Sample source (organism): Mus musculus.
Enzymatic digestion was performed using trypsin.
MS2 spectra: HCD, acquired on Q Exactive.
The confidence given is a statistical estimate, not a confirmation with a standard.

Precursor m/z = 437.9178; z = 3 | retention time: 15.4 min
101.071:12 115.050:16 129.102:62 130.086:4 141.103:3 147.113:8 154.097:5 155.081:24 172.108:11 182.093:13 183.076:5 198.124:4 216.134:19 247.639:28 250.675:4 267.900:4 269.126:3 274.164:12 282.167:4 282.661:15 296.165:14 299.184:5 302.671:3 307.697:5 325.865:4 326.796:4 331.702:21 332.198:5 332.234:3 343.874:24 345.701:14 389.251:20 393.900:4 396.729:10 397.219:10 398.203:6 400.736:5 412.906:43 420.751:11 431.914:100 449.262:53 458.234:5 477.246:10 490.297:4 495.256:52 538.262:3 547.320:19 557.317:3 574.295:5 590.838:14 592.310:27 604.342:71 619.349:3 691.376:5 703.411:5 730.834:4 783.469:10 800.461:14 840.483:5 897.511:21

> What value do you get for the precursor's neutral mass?
1310.732 Da; that is (m/z − 1.00728) times 3.

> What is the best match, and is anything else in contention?
QASKPPVSQK(gg)K
Confidence: very strong
Runners-up: none in contention

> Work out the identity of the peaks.
101.071: a1; 129.102: y1-H2O; 130.086: y1-NH3; 147.113: y1; 172.108: a2; 182.093: b2-H2O; 183.076: b2-NH3; 198.124: int SK-H2O; 216.134: int SK; 247.639: b5-H2O 2+; 269.126: b3-H2O; 296.165: b6-H2O 2+; 302.671: y4 2+; 345.701: b7-H2O 2+; 389.251: y2; 397.219: b4-H2O; 398.203: b4-NH3; 400.736: y6 2+; 431.914: parent-H2O 3+; 449.262: y7 2+; 458.234: int SQK(gg); 495.256: b5-NH3; 592.310: b6-NH3; 604.342: y4; 691.376: b7-NH3; 703.411: y5; 800.461: y6; 897.511: y7

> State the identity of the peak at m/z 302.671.
The ion y4 2+ accounts for m/z 302.671: the last 4 residues (SQKK), charge 2+.

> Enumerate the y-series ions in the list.
y1, y2, y4, y5, y6 and y7.

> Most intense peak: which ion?
mz=431.914; ion=parent-H2O 3+; description=the whole peptide after loss of water

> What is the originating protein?
ATPase family AAA domain-containing protein 2 (Atad2, Q8CDM1), residues 589 to 599.